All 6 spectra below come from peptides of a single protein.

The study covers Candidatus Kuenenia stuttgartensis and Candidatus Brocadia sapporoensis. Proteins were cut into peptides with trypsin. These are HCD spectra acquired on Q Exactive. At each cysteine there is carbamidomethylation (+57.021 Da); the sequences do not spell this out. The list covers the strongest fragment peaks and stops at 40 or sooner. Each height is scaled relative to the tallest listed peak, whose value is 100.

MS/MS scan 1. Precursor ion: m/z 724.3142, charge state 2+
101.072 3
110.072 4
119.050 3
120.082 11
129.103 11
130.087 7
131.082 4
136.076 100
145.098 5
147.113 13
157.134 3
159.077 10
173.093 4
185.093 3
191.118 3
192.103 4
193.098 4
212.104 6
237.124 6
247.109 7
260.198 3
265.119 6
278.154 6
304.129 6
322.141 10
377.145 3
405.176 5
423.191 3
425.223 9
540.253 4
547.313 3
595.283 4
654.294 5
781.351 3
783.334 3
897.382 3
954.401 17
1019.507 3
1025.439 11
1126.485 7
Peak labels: {"147.113": "y1 +K", "278.154": "y2 +M", "425.223": "y3 +F", "540.253": "y4 +D", "654.294": "y5 +N", "783.334": "y6 +E", "897.382": "y7 +N", "954.401": "y8 +G", "1025.439": "y9 +A", "1126.485": "y10 +T", "159.077": "b2 +TG", "322.141": "b3 +Y", "423.191": "b4 +T", "129.103": "y1-H2O", "130.087": "y1-NH3", "304.129": "b3-H2O", "405.176": "b4-H2O", "131.082": "a2", "145.098": "internal-TA-CO", "173.093": "internal-TA", "237.124": "internal-YT-CO", "247.109": "internal-YT-H2O", "265.119": "internal-YT", "377.145": "internal-NDF", "120.082": "F immonium", "136.076": "Y immonium"}
Rank 1: TGYTAGNENDFMK - secure, 99%

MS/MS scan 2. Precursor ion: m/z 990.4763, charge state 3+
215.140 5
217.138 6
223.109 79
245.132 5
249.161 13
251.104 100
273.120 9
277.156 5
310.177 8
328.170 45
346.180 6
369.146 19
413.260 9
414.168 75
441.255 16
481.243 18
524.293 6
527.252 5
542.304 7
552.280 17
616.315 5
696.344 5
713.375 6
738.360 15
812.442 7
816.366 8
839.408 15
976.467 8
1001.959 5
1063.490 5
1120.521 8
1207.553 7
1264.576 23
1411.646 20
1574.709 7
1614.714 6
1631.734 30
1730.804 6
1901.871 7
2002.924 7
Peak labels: {"310.177": "y2 +YK", "481.243": "y4 +GN", "552.280": "y5 +A", "738.360": "y6 +W", "839.408": "y7 +T", "976.467": "y8 +H", "1063.490": "y9 +S", "1120.521": "y10 +G", "1207.553": "y11 +S", "1264.576": "y12 +G", "1411.646": "y13 +F", "1574.709": "y14 +Y", "1631.734": "y15 +G", "816.366": "y15²⁺", "1730.804": "y16 +V", "1901.871": "y18 +GN", "2002.924": "y19 +T", "1001.959": "y19²⁺", "251.104": "b2 +SY", "414.168": "b3 +Y", "527.252": "b4 +L", "1614.714": "y15-NH3", "223.109": "a2", "215.140": "internal-LT", "217.138": "internal-ML-CO", "245.132": "internal-ML", "249.161": "internal-YL-CO", "273.120": "internal-TGN", "277.156": "internal-YL", "328.170": "internal-PVM", "346.180": "internal-MLT", "441.255": "internal-LPVM", "542.304": "internal-PVMLT"}
Rank 1: SYYLPVMLTGNVGYFGSGSHTWAGNYK - secure, 99%

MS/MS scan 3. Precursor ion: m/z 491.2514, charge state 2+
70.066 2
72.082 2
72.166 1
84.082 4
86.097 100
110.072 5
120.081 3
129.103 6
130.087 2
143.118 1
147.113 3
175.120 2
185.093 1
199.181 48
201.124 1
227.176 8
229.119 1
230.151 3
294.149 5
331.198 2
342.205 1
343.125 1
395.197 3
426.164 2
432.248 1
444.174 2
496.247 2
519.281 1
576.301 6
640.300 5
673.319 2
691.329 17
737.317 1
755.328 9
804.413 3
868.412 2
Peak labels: {"147.113": "y1 +K", "294.149": "y2 +M(+15.99)", "395.197": "y3 +T", "496.247": "y4 +T", "640.300": "y6 +GS", "755.328": "y7 +D", "868.412": "y8 +L", "227.176": "b2 +LL", "342.205": "b3 +D", "129.103": "y1-H2O", "130.087": "y1-NH3", "230.151": "y2-CH4SO", "331.198": "y3-CH4SO", "432.248": "y4-CH4SO", "519.281": "y5-CH4SO", "576.301": "y6-CH4SO", "691.329": "y7-CH4SO", "737.317": "y7-H2O", "804.413": "y8-CH4SO", "199.181": "a2", "201.124": "internal-LD-CO", "229.119": "internal-LD", "84.082": "K-NH3 immonium", "86.097": "L/I immonium"}
Rank 1: LLDGSTTM(+15.99)K - secure, 99%

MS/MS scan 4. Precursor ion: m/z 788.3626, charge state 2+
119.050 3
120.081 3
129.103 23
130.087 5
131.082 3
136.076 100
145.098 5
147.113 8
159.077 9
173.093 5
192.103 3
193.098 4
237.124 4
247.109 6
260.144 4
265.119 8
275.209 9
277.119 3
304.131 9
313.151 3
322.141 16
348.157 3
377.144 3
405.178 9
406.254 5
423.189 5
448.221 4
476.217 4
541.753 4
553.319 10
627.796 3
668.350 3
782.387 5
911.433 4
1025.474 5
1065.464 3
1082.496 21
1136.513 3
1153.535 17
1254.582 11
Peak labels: {"147.113": "y1 +K", "275.209": "y2 +K", "406.254": "y3 +M", "553.319": "y4 +F", "668.350": "y5 +D", "782.387": "y6 +N", "911.433": "y7 +E", "1025.474": "y8 +N", "1082.496": "y9 +G", "541.753": "y9²⁺", "1153.535": "y10 +A", "1254.582": "y11 +T", "627.796": "y11²⁺", "159.077": "b2 +TG", "322.141": "b3 +Y", "423.189": "b4 +T", "129.103": "y1-H2O", "130.087": "y1-NH3", "1065.464": "y9-NH3", "1136.513": "y10-NH3", "304.131": "b3-H2O", "405.178": "b4-H2O", "476.217": "b5-H2O", "131.082": "a2", "145.098": "internal-TA-CO", "173.093": "internal-TA", "237.124": "internal-YT-CO", "247.109": "internal-YT-H2O", "260.144": "internal-MK", "265.119": "internal-YT", "377.144": "internal-NDF", "120.081": "F immonium", "136.076": "Y immonium"}
Rank 1: TGYTAGNENDFMKK - secure, 99%

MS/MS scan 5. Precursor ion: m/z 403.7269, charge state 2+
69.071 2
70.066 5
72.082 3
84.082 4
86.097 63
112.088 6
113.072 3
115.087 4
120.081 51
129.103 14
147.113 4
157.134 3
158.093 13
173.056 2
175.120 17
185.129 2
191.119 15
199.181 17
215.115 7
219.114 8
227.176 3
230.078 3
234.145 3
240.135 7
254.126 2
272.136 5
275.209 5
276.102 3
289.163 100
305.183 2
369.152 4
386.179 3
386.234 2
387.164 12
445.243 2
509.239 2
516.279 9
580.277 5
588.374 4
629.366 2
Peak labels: {"147.113": "y1 +K", "234.145": "y2 +S", "305.183": "y3 +A", "509.239": "y5 +GM(+15.99)", "580.277": "y6 +A", "227.176": "b2 +IL", "129.103": "y1-H2O", "445.243": "y5-CH4SO", "516.279": "y6-CH4SO", "629.366": "y7-CH4SO", "199.181": "a2", "276.102": "internal-AGM(+15.99)", "84.082": "K-NH3 immonium", "86.097": "L/I immonium"}
Rank 1: ILAGM(+15.99)ASK - secure, 99%

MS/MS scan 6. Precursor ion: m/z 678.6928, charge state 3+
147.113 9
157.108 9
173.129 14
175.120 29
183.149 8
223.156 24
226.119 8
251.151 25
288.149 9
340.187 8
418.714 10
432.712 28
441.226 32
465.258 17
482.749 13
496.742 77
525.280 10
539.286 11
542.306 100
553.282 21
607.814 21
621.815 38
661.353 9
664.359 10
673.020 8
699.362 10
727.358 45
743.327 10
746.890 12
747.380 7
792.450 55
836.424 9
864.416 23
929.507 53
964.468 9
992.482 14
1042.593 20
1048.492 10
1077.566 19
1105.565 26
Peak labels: {"175.120": "y1 +R", "542.306": "y5", "340.187": "y6²⁺ +H", "792.450": "y7 +I", "929.507": "y8 +H", "465.258": "y8²⁺", "1042.593": "y9 +I", "288.149": "b2 +RM", "727.358": "b7", "864.416": "b8 +H", "432.712": "b8²⁺", "992.482": "b9 +Q", "496.742": "b9²⁺", "1105.565": "b10 +I", "553.282": "b10²⁺", "621.815": "b11²⁺ +H", "746.890": "b13²⁺ +IH", "157.108": "y1-H2O", "525.280": "y5-NH3", "699.362": "a7", "836.424": "a8", "1077.566": "a10", "673.020": "p-NH3³⁺", "223.156": "internal-IH-CO", "226.119": "internal-PQ", "251.151": "internal-IH"}
Rank 1: RMPGVGEHQIHIHPQAAR - secure, 99%

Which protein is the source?
Nitrite oxidoreductase subunit A (narG, Q1PZD8, Kuenenia stuttgartiensis).

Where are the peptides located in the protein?
SYYLPVMLTGNVGYFGSGSHTWAGNYK (541-567), ILAGMASK (737-744), LLDGSTTMK (773-781), RMPGVGEHQIHIHPQAAR (948-965), TGYTAGNENDFMK (1124-1136), TGYTAGNENDFMKK (1124-1137).

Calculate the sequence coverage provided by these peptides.
Coverage = 76/1148 residues = 7%.